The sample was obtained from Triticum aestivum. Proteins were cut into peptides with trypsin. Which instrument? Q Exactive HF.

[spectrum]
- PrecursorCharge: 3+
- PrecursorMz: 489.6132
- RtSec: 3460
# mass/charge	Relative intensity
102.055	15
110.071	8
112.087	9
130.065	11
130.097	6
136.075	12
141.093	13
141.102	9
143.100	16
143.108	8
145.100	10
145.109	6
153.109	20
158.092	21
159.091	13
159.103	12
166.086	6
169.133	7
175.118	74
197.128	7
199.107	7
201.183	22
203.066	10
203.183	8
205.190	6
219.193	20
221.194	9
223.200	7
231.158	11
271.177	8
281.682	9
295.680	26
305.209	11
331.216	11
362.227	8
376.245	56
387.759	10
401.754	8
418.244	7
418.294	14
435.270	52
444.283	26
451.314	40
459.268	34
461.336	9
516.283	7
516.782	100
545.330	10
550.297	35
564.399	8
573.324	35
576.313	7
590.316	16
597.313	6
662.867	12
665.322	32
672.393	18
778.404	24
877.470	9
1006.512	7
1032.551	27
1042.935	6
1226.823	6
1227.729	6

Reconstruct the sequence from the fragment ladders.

The precursor has m/z 489.6132 and charge 3+, which gives a neutral mass of 1465.818 Da.

In the y series, reading runs from the C-terminus and begins at water plus a proton (19.018):
y1 175.118: +156.100 = R
y3 435.270: +260.152 = a gap consistent with F + L/I
y4 550.297: +115.027 = D
y5 665.322: +115.025 = D
y6 778.404: +113.082 = L/I
y7 877.470: +99.066 = V
y8 1006.512: +129.042 = E
The whole peptide (MH+) lies 460.31 above the last y ion, matching R with the terminal +304.21

What the steps support is (+304.21)-REVLDD[260.152]R; they leave the rest open. Each L may be isoleucine.

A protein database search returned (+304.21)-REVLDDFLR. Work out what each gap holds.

260.152: FL, 260.152 by calculation
Calculated mass 1465.820 Da; observed 1465.818 Da.

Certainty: 0.99
Ions assigned: 102.055 = immonium E | 112.087 = immonium R-17 | 158.092 = y1-17 | 175.118 = y1 | 231.158 = b1^2 | 271.177 = y2-17 | 295.680 = b2^2 | 305.209 = cleaved tag | 401.754 = b4^2 | 418.244 = y3-17 | 435.270 = y3 | 459.268 = b5^2 | 516.782 = b6^2 | 550.297 = y4 | 573.324 = b2-17 | 590.316 = b7^2 | 665.322 = y5 | 672.393 = b3-17 | 778.404 = y6 | 877.470 = y7 | 1006.512 = y8 | 1032.551 = b6